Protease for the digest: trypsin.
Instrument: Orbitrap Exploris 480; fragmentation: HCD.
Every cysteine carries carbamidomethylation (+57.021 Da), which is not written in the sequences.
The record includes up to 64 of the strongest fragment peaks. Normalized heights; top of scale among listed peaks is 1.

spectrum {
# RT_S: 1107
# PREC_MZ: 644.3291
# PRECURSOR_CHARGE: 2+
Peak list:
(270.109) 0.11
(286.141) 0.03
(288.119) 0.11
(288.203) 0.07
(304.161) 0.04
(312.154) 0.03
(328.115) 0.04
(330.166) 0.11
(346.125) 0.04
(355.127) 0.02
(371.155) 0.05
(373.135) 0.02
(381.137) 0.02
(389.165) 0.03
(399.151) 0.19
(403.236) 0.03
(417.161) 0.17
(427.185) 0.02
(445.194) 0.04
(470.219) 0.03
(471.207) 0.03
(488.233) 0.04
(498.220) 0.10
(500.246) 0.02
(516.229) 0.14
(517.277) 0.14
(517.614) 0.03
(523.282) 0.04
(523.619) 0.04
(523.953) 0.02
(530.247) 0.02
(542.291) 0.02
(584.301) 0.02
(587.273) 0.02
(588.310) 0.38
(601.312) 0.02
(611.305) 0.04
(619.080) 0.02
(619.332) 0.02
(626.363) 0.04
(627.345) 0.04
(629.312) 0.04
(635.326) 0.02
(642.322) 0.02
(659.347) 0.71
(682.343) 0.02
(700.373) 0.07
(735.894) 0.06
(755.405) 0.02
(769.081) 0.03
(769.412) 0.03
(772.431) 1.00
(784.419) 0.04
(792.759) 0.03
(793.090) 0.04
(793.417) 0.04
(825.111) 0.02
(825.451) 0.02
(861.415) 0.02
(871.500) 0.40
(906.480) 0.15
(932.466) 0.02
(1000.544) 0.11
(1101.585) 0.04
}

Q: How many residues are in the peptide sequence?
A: The peptide is 12 residues long.

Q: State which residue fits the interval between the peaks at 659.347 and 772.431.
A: With a residue mass of 113.084, leucine or isoleucine (L/I) matches the gap of 113.084.

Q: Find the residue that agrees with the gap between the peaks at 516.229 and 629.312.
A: Observed 113.083, residue mass 113.084, matched to leucine or isoleucine (L/I).

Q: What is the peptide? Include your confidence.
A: ADTEVLAANVER, almost certain

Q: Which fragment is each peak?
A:
mz,ion
270.109,b3-H2O
288.119,b3
304.161,y2
312.154,TEV-H2O internal
328.115,DTE-H2O internal
330.166,TEV internal
346.125,DTE internal
389.165,a4
399.151,b4-H2O
417.161,b4
445.194,DTEV internal
488.233,a5
498.220,b5-H2O
500.246,y4-NH3
516.229,b5
517.277,y4
542.291,y10-H2O^2
588.310,y5
611.305,b6-H2O
629.312,b6
635.326,prec-H2O^2
642.322,y6-NH3
659.347,y6
682.343,b7-H2O
755.405,y7-NH3
772.431,y7
871.500,y8
1000.544,y9
1101.585,y10